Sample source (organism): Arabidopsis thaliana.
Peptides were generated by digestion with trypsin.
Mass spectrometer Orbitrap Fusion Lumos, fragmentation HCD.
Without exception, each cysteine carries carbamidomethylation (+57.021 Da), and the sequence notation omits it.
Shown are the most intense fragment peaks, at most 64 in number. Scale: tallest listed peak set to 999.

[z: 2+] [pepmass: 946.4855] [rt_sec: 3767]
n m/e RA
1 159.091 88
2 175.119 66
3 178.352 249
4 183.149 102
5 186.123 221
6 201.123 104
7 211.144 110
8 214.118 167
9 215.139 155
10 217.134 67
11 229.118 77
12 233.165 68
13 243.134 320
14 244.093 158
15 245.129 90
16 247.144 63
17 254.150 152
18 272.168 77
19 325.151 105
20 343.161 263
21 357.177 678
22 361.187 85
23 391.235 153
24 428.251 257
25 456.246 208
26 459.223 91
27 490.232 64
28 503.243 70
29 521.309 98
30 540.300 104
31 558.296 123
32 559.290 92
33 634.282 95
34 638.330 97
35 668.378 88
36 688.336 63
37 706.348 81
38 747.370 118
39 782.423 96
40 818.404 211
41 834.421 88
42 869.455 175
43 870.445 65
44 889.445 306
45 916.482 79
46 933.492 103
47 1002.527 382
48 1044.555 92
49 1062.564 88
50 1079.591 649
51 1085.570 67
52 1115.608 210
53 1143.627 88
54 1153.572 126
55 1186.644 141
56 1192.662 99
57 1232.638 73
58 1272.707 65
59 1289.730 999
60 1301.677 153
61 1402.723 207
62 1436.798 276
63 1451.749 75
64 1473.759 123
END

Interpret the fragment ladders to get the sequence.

At charge 2+, a precursor m/z of 946.4855 gives a neutral mass of 1890.956 Da.

The y series goes from the C-terminus, and its starting value is water plus a proton (19.018):
y1 175.119: +156.101 = R
y2 272.168: +97.049 = P
y4 503.243: +231.075 = a gap, perhaps A + C(+57.02)
y5 634.282: +131.039 = M
y6 747.370: +113.088 = L/I
y7 818.404: +71.034 = A
y8 889.445: +71.041 = A
y9 1002.527: +113.082 = L/I
y10 1115.608: +113.081 = L/I
y11 1186.644: +71.036 = A
y12 1301.677: +115.033 = D
y13 1402.723: +101.046 = T
y14 1473.759: +71.036 = A
How far from the last y ion to MH+? 418.20 = an unread stretch

Result: <gap 418.20>ATDALLAALM<gap 231.075>PR, incomplete where a mass is shown. I and L are not distinguished.

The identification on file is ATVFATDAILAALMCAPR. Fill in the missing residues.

ATVF accounts for the 418.20 gap (calc. 418.222).
C[+57.0215]A accounts for the 231.075 gap (calc. 231.068).
Total: 1890.970 Da calculated, 1890.956 Da from the precursor.

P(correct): 90%
Labelled peaks: 175.119 = y1; 254.150 = b3-H2O; 272.168 = y2; 503.243 = y4; 634.282 = y5; 688.336 = b7-H2O; 706.348 = b7; 747.370 = y6; 818.404 = y7; 889.445 = y8; 1002.527 = y9; 1115.608 = y10; 1186.644 = y11; 1301.677 = y12; 1402.723 = y13; 1473.759 = y14